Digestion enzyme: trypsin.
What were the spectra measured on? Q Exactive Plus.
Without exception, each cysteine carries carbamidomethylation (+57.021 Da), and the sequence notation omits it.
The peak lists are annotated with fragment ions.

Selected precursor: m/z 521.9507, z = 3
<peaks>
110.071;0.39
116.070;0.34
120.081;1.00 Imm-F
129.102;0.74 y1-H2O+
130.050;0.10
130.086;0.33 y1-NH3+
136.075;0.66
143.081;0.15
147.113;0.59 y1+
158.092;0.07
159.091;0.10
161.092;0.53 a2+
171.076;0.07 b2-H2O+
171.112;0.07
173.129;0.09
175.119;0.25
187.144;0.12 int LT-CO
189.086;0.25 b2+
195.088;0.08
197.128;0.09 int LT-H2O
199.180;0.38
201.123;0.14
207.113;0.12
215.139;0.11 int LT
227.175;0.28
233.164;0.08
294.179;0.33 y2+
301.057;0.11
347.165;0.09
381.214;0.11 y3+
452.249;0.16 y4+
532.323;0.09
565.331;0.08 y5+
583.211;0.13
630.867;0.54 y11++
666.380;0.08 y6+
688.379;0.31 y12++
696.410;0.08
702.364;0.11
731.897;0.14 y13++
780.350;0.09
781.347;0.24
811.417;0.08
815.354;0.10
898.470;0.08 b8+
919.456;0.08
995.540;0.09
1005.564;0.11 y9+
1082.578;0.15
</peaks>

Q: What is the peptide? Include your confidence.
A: TSDVRPELTLASFK
Confidence: very high
Alternative assignments: none close

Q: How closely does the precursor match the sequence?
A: Error in ppm: -0.1 (calculated m/z 521.9508).

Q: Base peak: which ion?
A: The peak at m/z 120.081 is assigned to Imm-F, which represents the immonium ion of phenylalanine.